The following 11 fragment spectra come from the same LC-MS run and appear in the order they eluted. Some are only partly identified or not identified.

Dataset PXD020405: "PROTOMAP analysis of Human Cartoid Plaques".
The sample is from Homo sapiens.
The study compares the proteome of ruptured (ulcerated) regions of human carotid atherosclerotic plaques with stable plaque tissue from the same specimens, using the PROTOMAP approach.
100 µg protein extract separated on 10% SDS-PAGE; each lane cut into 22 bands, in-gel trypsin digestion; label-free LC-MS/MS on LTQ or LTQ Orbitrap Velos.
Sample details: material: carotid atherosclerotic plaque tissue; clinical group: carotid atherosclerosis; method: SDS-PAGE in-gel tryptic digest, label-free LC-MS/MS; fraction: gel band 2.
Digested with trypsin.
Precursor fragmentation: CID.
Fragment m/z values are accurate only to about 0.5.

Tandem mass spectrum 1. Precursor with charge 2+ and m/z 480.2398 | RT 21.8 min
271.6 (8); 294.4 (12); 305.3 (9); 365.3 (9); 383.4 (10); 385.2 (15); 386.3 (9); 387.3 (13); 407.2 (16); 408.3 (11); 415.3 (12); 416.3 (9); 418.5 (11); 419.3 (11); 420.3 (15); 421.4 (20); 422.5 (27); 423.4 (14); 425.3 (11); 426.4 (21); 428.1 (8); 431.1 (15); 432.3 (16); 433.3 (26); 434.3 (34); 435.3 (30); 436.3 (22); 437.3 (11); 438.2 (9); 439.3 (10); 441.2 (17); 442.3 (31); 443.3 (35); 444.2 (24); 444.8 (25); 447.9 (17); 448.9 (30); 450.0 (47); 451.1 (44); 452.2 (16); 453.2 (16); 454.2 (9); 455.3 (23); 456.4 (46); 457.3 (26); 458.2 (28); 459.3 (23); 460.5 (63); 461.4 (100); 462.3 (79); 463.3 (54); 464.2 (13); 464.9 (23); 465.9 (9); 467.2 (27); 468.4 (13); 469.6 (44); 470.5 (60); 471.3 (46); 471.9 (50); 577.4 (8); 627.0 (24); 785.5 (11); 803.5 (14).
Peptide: none found
Observed mass: 958.465 Da

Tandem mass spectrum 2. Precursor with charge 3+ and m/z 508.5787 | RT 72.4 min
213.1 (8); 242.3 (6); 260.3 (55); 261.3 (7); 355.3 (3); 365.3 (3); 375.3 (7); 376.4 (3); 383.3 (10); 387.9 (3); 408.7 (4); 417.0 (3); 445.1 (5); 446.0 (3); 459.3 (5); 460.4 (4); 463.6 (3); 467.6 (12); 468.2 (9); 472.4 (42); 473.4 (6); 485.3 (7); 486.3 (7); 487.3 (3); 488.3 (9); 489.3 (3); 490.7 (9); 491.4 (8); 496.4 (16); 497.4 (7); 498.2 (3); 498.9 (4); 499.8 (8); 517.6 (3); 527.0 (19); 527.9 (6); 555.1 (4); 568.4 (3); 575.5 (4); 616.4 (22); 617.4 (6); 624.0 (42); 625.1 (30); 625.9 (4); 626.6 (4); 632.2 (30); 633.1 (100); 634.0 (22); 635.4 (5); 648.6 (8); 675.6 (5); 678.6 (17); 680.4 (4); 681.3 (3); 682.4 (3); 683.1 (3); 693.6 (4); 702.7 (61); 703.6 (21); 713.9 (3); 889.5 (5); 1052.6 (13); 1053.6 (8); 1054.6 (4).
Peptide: C[Propionamide]TLKPC[Carbamidomethyl]DYPDIK
Confidence: 0.90
Mods: propionamide on C1 and carbamidomethylation on C6 | Chemical formula: C66H106N16O21S2 | Intensity explained: 43% | Cleavages seen: 7 of 11 | Species: Homo sapiens | Observed mass: 1522.714 Da | Residues the ladder does not order: T2-L3, K4-C6, I11-K12
Identified fragments:
213.1 (8) ?; 242.3 (6) y2-H2O; 260.3 (55) y2; 261.3 (7) ?; 355.3 (3) ?; 365.3 (3) ?; 375.3 (7) y3; 376.4 (3) ?; 383.3 (10) ?; 387.9 (3) b6^2+; 408.7 (4) ?; 417.0 (3) ?; 445.1 (5) ?; 446.0 (3) ?; 459.3 (5) ?; 460.4 (4) ?; 463.6 (3) ?; 467.6 (12) ?; 468.2 (9) ?; 472.4 (42) y4; 473.4 (6) y4 isotope; 485.3 (7) ?; 486.3 (7) ?; 487.3 (3) ?; 488.3 (9) ?; 489.3 (3) ?; 490.7 (9) ?; 491.4 (8) ?; 496.4 (16) ?; 497.4 (7) ?; 498.2 (3) ?; 498.9 (4) ?; 499.8 (8) ?; 517.6 (3) ?; 527.0 (19) b8^2+; 527.9 (6) ?; 555.1 (4) ?; 568.4 (3) y9^2+; 575.5 (4) b9^2+; 616.4 (22) ?; 617.4 (6) ?; 624.0 (42) b10-H2O^2+; 625.1 (30) ?; 625.9 (4) ?; 626.6 (4) ?; 632.2 (30) ?; 633.1 (100) b10^2+; 634.0 (22) ?; 635.4 (5) y5; 648.6 (8) ?; 675.6 (5) y11^2+; 678.6 (17) ?; 680.4 (4) ?; 681.3 (3) ?; 682.4 (3) ?; 683.1 (3) ?; 693.6 (4) ?; 702.7 (61) ?; 703.6 (21) ?; 713.9 (3) ?; 889.5 (5) b7; 1052.6 (13) b8; 1053.6 (8) b8 isotope; 1054.6 (4) ?.

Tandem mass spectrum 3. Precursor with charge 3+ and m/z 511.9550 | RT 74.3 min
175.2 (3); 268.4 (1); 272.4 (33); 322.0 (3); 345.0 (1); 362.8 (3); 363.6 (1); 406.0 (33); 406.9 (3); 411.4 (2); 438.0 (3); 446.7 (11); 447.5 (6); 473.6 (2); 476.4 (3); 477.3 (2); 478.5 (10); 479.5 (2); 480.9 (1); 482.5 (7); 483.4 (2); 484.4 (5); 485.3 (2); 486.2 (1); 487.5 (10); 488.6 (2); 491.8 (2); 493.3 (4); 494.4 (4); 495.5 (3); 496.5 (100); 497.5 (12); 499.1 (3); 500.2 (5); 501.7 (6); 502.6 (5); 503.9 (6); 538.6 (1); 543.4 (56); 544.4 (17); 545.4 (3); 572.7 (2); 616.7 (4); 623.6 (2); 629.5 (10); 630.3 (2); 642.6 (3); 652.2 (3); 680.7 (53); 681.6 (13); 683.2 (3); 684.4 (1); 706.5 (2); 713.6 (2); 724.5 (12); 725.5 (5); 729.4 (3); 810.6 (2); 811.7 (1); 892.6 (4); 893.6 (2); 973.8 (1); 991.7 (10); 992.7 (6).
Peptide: SSGARPPAPAVPGLTR
Confidence: 0.99
Mods: none | Chemical formula: C66H112N22O20 | Intensity explained: 71% | Cleavages seen: 5 of 15 | Species: Homo sapiens | Observed mass: 1532.843 Da | Peptide ends: one end was not made by the enzyme | Residues the ladder does not order: S1-G3, R5-A8, P9-A10, P12-R16
Identified fragments:
175.2 (3) ?; 268.4 (1) ?; 272.4 (33) y5^2+; 322.0 (3) y6^2+; 345.0 (1) ?; 362.8 (3) b8^2+; 363.6 (1) ?; 406.0 (33) y8^2+; 406.9 (3) ?; 411.4 (2) ?; 438.0 (3) ?; 446.7 (11) b10^2+ or y4; 447.5 (6) ?; 473.6 (2) ?; 476.4 (3) ?; 477.3 (2) ?; 478.5 (10) ?; 479.5 (2) ?; 480.9 (1) ?; 482.5 (7) ?; 483.4 (2) ?; 484.4 (5) ?; 485.3 (2) ?; 486.2 (1) ?; 487.5 (10) b11-H2O^2+; 488.6 (2) ?; 491.8 (2) ?; 493.3 (4) ?; 494.4 (4) ?; 495.5 (3) ?; 496.5 (100) b11^2+; 497.5 (12) ?; 499.1 (3) ?; 500.2 (5) ?; 501.7 (6) ?; 502.6 (5) ?; 503.9 (6) ?; 538.6 (1) ?; 543.4 (56) y5; 544.4 (17) y5 isotope; 545.4 (3) ?; 572.7 (2) ?; 616.7 (4) y12^2+; 623.6 (2) ?; 629.5 (10) ?; 630.3 (2) ?; 642.6 (3) y6; 652.2 (3) y13^2+; 680.7 (53) y14^2+ or b15^2+; 681.6 (13) ?; 683.2 (3) ?; 684.4 (1) ?; 706.5 (2) b8-H2O; 713.6 (2) ?; 724.5 (12) b8; 725.5 (5) b8 isotope; 729.4 (3) ?; 810.6 (2) y8; 811.7 (1) y8 isotope; 892.6 (4) b10; 893.6 (2) b10 isotope; 973.8 (1) ?; 991.7 (10) b11; 992.7 (6) b11 isotope.

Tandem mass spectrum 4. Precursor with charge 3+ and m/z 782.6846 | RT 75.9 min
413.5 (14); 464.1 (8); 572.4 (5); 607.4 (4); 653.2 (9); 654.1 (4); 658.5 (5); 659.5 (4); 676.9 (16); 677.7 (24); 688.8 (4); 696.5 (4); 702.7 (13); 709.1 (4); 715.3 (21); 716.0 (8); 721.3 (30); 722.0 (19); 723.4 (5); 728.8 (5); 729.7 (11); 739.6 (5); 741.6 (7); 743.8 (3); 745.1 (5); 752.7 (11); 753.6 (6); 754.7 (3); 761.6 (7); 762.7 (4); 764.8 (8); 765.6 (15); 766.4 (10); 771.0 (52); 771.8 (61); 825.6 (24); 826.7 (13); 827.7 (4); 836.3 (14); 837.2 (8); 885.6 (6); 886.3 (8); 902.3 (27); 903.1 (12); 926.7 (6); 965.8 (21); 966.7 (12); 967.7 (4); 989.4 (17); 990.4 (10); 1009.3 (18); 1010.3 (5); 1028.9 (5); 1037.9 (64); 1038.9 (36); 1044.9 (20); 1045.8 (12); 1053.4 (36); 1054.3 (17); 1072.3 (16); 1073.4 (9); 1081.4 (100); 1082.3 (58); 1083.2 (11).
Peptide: GQSGSC[Carbamidomethyl]VDVNEC[Propionamide]LTPGVC[Carbamidomethyl]AHGK
Confidence: 0.70
Observed mass: 2345.032 Da
Identified fragments:
413.5 (14) y8^2+; 464.1 (8) ?; 572.4 (5) y5; 607.4 (4) y11^2+; 653.2 (9) ?; 654.1 (4) ?; 658.5 (5) ?; 659.5 (4) ?; 676.9 (16) ?; 677.7 (24) ?; 688.8 (4) ?; 696.5 (4) ?; 702.7 (13) ?; 709.1 (4) ?; 715.3 (21) ?; 716.0 (8) ?; 721.3 (30) y20^3+; 722.0 (19) ?; 723.4 (5) ?; 728.8 (5) y13^2+; 729.7 (11) ?; 739.6 (5) ?; 741.6 (7) ?; 743.8 (3) ?; 745.1 (5) ?; 752.7 (11) ?; 753.6 (6) ?; 754.7 (3) ?; 761.6 (7) ?; 762.7 (4) ?; 764.8 (8) ?; 765.6 (15) ?; 766.4 (10) ?; 771.0 (52) ?; 771.8 (61) ?; 825.6 (24) y8; 826.7 (13) y8 isotope; 827.7 (4) ?; 836.3 (14) y15^2+; 837.2 (8) ?; 885.6 (6) y16^2+; 886.3 (8) ?; 902.3 (27) ?; 903.1 (12) ?; 926.7 (6) ?; 965.8 (21) y17^2+; 966.7 (12) ?; 967.7 (4) ?; 989.4 (17) ?; 990.4 (10) ?; 1009.3 (18) y18^2+; 1010.3 (5) ?; 1028.9 (5) ?; 1037.9 (64) y19^2+; 1038.9 (36) ?; 1044.9 (20) ?; 1045.8 (12) ?; 1053.4 (36) ?; 1054.3 (17) ?; 1072.3 (16) ?; 1073.4 (9) ?; 1081.4 (100) y20^2+; 1082.3 (58) ?; 1083.2 (11) ?.

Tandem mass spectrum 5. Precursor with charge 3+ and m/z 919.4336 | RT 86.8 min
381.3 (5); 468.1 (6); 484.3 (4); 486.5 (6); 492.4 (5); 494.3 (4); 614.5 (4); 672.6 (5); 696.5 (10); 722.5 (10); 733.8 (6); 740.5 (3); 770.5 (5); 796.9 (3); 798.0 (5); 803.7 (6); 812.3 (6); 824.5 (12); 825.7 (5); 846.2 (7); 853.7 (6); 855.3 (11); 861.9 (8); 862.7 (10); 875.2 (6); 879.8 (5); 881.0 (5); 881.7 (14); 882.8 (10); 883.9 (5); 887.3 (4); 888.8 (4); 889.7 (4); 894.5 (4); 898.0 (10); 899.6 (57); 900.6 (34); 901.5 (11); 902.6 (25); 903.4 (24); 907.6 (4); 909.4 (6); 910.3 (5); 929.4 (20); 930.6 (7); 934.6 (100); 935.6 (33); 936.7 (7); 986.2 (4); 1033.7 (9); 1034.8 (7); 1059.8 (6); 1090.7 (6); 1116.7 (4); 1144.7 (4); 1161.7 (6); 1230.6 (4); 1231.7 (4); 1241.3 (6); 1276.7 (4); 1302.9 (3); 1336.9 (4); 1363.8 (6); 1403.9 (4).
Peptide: EGVQKEDIPPADLSDQVPDTESETR selected as M+1
Confidence: 0.55
Other contenders: EGVQKEDIPPADLSDQ[Deamidated]VPDTESETR, 0.25
A deamidated peptide is hard to tell from a heavier isotope of the unmodified one.
Observed mass: 2755.279 Da (M+1 peak)
Identified fragments (best match):
381.3 (5) ?; 468.1 (6) ?; 484.3 (4) ?; 486.5 (6) ?; 492.4 (5) y4; 494.3 (4) ?; 614.5 (4) ?; 672.6 (5) ?; 696.5 (10) ?; 722.5 (10) y6; 733.8 (6) ?; 740.5 (3) b14^2+; 770.5 (5) ?; 796.9 (3) ?; 798.0 (5) b15^2+; 803.7 (6) ?; 812.3 (6) ?; 824.5 (12) y22^3+; 825.7 (5) ?; 846.2 (7) ?; 853.7 (6) ?; 855.3 (11) ?; 861.9 (8) ?; 862.7 (10) ?; 875.2 (6) ?; 879.8 (5) ?; 881.0 (5) ?; 881.7 (14) b8-H2O; 882.8 (10) b8-H2O isotope; 883.9 (5) ?; 887.3 (4) ?; 888.8 (4) ?; 889.7 (4) ?; 894.5 (4) ?; 898.0 (10) ?; 899.6 (57) b8; 900.6 (34) b8 isotope; 901.5 (11) ?; 902.6 (25) b17-H2O^2+; 903.4 (24) ?; 907.6 (4) ?; 909.4 (6) ?; 910.3 (5) ?; 929.4 (20) y17^2+; 930.6 (7) ?; 934.6 (100) y8; 935.6 (33) y8 isotope; 936.7 (7) ?; 986.2 (4) ?; 1033.7 (9) y9; 1034.8 (7) y9 isotope; 1059.8 (6) ?; 1090.7 (6) ?; 1116.7 (4) ?; 1144.7 (4) y10-NH3; 1161.7 (6) y10; 1230.6 (4) ?; 1231.7 (4) ?; 1241.3 (6) ?; 1276.7 (4) ?; 1302.9 (3) ?; 1336.9 (4) ?; 1363.8 (6) y12; 1403.9 (4) ?.

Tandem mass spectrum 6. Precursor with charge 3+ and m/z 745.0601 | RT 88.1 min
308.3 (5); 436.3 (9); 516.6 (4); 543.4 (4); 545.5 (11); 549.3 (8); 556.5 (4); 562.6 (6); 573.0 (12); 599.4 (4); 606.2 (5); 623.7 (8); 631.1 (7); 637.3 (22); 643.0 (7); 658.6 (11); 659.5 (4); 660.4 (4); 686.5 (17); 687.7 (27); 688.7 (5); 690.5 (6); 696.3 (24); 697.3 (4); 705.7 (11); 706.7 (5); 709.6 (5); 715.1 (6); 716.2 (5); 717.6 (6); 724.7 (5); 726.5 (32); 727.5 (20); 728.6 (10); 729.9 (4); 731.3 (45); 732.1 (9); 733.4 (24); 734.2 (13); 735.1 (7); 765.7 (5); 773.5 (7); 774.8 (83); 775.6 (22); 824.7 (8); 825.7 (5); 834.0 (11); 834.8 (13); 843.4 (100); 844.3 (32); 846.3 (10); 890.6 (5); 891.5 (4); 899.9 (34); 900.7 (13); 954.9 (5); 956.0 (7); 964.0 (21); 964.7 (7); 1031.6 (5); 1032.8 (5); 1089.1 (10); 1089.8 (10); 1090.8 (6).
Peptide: unidentified
Observed mass: 2232.158 Da

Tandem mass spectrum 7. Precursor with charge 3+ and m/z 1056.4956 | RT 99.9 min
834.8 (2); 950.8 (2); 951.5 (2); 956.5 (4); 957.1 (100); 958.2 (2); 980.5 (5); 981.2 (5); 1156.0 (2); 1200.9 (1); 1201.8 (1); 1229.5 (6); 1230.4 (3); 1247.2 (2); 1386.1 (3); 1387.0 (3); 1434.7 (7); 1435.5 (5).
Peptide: DLAPPSEPSESFQ[Deamidated]EHTVDGENQIVFTHR
Confidence: 0.20
Other contenders: DLAPPSEPSESFQEHTVDGEN[Deamidated]QIVFTHR, 0.15; DLAPPSEPSESFQEHTVDGENQIVFTHR selected as M+1, 0.10; DLAPPSEPSESFQEHTVDGENQ[Deamidated]IVFTHR, 0.05
Observed mass: 3166.465 Da
Identified fragments (best match):
834.8 (2) ?; 950.8 (2) ?; 951.5 (2) ?; 956.5 (4) ?; 957.1 (100) y25^3+; 958.2 (2) ?; 980.5 (5) ?; 981.2 (5) ?; 1156.0 (2) ?; 1200.9 (1) y10; 1201.8 (1) ?; 1229.5 (6) ?; 1230.4 (3) ?; 1247.2 (2) ?; 1386.1 (3) ?; 1387.0 (3) ?; 1434.7 (7) y25^2+; 1435.5 (5) ?.

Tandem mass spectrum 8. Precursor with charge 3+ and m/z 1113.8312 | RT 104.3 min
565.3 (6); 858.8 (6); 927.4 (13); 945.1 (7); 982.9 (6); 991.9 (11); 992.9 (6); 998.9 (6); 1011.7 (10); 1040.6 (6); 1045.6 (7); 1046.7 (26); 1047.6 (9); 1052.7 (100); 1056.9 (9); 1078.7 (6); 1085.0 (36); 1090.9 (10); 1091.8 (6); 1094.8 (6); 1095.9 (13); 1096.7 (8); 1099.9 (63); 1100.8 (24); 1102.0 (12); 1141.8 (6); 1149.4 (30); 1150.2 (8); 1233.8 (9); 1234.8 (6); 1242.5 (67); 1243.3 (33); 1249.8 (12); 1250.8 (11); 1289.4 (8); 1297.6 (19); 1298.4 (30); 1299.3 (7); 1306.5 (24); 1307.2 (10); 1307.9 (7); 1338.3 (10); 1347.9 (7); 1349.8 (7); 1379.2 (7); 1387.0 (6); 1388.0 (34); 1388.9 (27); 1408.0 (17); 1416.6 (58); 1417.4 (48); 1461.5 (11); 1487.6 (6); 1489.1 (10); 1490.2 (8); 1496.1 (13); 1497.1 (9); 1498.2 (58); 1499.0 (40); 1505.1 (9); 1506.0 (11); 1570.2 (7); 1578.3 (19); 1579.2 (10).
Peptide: no confident match
Observed mass: 3338.472 Da

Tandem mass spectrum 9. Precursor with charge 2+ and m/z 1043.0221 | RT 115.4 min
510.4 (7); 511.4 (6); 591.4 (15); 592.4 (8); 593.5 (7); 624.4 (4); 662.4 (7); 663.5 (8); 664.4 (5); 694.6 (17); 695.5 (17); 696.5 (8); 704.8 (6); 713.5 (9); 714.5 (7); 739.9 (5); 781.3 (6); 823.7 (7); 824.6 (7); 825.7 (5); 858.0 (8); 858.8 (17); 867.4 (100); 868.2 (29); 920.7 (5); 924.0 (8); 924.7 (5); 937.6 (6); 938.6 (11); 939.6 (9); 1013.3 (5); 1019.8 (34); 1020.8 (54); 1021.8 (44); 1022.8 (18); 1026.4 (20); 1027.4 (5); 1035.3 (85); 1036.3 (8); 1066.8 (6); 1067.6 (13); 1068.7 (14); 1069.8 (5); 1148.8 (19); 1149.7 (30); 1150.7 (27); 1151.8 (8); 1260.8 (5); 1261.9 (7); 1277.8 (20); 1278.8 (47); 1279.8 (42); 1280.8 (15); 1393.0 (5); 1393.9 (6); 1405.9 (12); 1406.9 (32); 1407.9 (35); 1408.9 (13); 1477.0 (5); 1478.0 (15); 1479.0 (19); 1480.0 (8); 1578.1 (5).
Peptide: C[Pyro-carbamidomethyl]PLPGTAKEEPVEALTFSR
Confidence: 0.35
Observed mass: 2084.030 Da
Identified fragments:
510.4 (7) y4; 511.4 (6) ?; 591.4 (15) b6-H2O; 592.4 (8) ?; 593.5 (7) ?; 624.4 (4) ?; 662.4 (7) b7-H2O; 663.5 (8) ?; 664.4 (5) ?; 694.6 (17) y6; 695.5 (17) ?; 696.5 (8) ?; 704.8 (6) ?; 713.5 (9) ?; 714.5 (7) ?; 739.9 (5) ?; 781.3 (6) ?; 823.7 (7) y7; 824.6 (7) ?; 825.7 (5) ?; 858.0 (8) ?; 858.8 (17) ?; 867.4 (100) ?; 868.2 (29) ?; 920.7 (5) b9-NH3; 924.0 (8) ?; 924.7 (5) ?; 937.6 (6) b9; 938.6 (11) ?; 939.6 (9) ?; 1013.3 (5) ?; 1019.8 (34) y9; 1020.8 (54) ?; 1021.8 (44) ?; 1022.8 (18) ?; 1026.4 (20) ?; 1027.4 (5) ?; 1035.3 (85) ?; 1036.3 (8) ?; 1066.8 (6) b10; 1067.6 (13) ?; 1068.7 (14) ?; 1069.8 (5) ?; 1148.8 (19) y10; 1149.7 (30) ?; 1150.7 (27) ?; 1151.8 (8) ?; 1260.8 (5) y11-NH3; 1261.9 (7) ?; 1277.8 (20) y11; 1278.8 (47) ?; 1279.8 (42) ?; 1280.8 (15) ?; 1393.0 (5) ?; 1393.9 (6) ?; 1405.9 (12) y12; 1406.9 (32) ?; 1407.9 (35) ?; 1408.9 (13) ?; 1477.0 (5) y13; 1478.0 (15) ?; 1479.0 (19) ?; 1480.0 (8) ?; 1578.1 (5) y14.

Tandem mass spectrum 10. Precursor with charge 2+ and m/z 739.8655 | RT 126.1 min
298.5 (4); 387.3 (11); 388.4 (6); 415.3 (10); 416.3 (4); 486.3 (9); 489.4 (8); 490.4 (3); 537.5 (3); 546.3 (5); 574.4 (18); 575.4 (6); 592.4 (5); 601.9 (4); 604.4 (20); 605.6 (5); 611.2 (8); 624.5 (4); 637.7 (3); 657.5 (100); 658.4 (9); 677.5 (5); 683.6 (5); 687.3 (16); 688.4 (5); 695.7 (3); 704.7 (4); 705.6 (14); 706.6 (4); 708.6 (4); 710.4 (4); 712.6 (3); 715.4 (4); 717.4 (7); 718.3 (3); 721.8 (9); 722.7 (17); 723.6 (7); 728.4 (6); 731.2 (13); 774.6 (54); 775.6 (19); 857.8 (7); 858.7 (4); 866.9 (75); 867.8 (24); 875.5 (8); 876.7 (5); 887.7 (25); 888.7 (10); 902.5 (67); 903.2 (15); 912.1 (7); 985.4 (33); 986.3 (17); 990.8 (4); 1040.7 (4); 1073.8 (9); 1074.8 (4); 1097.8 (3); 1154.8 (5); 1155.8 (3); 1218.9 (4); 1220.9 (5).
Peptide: EEFWLGLDN[Deamidated]LNK
Confidence: 0.55
Other contenders: EEFWLGLDNLN[Deamidated]K, 0.40
The site of the modification is ambiguous.
Species: Homo sapiens | Observed mass: 1477.716 Da
Identified fragments (best match):
298.5 (4) ?; 387.3 (11) ?; 388.4 (6) ?; 415.3 (10) ?; 416.3 (4) ?; 486.3 (9) ?; 489.4 (8) y4; 490.4 (3) y4 isotope; 537.5 (3) y9^2+; 546.3 (5) ?; 574.4 (18) b4-H2O; 575.4 (6) b4-H2O isotope; 592.4 (5) b4; 601.9 (4) ?; 604.4 (20) y5; 605.6 (5) y5 isotope; 611.2 (8) y10^2+; 624.5 (4) ?; 637.7 (3) ?; 657.5 (100) ?; 658.4 (9) ?; 677.5 (5) a5; 683.6 (5) ?; 687.3 (16) b5-H2O; 688.4 (5) b5-H2O isotope; 695.7 (3) ?; 704.7 (4) ?; 705.6 (14) b5; 706.6 (4) b5 isotope; 708.6 (4) ?; 710.4 (4) ?; 712.6 (3) ?; 715.4 (4) ?; 717.4 (7) y6; 718.3 (3) y6 isotope; 721.8 (9) ?; 722.7 (17) ?; 723.6 (7) ?; 728.4 (6) ?; 731.2 (13) parent-H2O^2+; 774.6 (54) y7; 775.6 (19) y7 isotope; 857.8 (7) ?; 858.7 (4) ?; 866.9 (75) ?; 867.8 (24) ?; 875.5 (8) b7; 876.7 (5) b7 isotope; 887.7 (25) y8; 888.7 (10) y8 isotope; 902.5 (67) ?; 903.2 (15) ?; 912.1 (7) ?; 985.4 (33) ?; 986.3 (17) ?; 990.8 (4) b8; 1040.7 (4) ?; 1073.8 (9) y9; 1074.8 (4) y9 isotope; 1097.8 (3) ?; 1154.8 (5) ?; 1155.8 (3) ?; 1218.9 (4) b10; 1220.9 (5) y10.

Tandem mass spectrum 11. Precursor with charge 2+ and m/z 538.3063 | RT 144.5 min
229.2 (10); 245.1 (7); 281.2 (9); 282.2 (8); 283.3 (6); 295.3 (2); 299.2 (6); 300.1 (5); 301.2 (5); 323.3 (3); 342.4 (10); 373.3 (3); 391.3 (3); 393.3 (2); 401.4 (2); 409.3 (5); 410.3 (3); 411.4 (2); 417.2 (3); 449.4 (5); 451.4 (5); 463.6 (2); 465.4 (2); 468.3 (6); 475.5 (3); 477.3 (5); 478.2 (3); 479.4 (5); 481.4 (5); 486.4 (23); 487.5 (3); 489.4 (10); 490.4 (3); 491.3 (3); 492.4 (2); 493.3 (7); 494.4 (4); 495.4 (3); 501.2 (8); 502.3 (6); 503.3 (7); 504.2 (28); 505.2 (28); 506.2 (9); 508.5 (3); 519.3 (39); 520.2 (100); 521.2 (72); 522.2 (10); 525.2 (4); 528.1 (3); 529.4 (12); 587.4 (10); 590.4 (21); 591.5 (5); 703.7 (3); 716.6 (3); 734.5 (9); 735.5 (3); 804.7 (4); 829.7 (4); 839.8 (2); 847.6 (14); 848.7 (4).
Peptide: GDVTLTFLPL
Confidence: 0.99
Mods: none | Chemical formula: C51H82N10O15 | Intensity explained: 24% | Cleavages seen: 5 of 9 | Species: Homo sapiens | Observed mass: 1074.598 Da | Peptide ends: one end was not made by the enzyme | Residues the ladder does not order: G1-T4, P9-L10
Identified fragments:
229.2 (10) y2; 245.1 (7) ?; 281.2 (9) ?; 282.2 (8) ?; 283.3 (6) ?; 295.3 (2) ?; 299.2 (6) ?; 300.1 (5) ?; 301.2 (5) ?; 323.3 (3) ?; 342.4 (10) y3; 373.3 (3) b4; 391.3 (3) ?; 393.3 (2) ?; 401.4 (2) ?; 409.3 (5) ?; 410.3 (3) ?; 411.4 (2) ?; 417.2 (3) ?; 449.4 (5) ?; 451.4 (5) ?; 463.6 (2) ?; 465.4 (2) ?; 468.3 (6) b5-H2O; 475.5 (3) ?; 477.3 (5) ?; 478.2 (3) ?; 479.4 (5) ?; 481.4 (5) ?; 486.4 (23) b5; 487.5 (3) b5 isotope; 489.4 (10) y4; 490.4 (3) y4 isotope; 491.3 (3) ?; 492.4 (2) ?; 493.3 (7) ?; 494.4 (4) ?; 495.4 (3) ?; 501.2 (8) ?; 502.3 (6) ?; 503.3 (7) ?; 504.2 (28) ?; 505.2 (28) ?; 506.2 (9) ?; 508.5 (3) ?; 519.3 (39) ?; 520.2 (100) ?; 521.2 (72) ?; 522.2 (10) ?; 525.2 (4) ?; 528.1 (3) ?; 529.4 (12) parent-H2O^2+; 587.4 (10) b6; 590.4 (21) y5; 591.5 (5) y5 isotope; 703.7 (3) ?; 716.6 (3) ?; 734.5 (9) b7; 735.5 (3) b7 isotope; 804.7 (4) ?; 829.7 (4) ?; 839.8 (2) ?; 847.6 (14) b8; 848.7 (4) b8 isotope.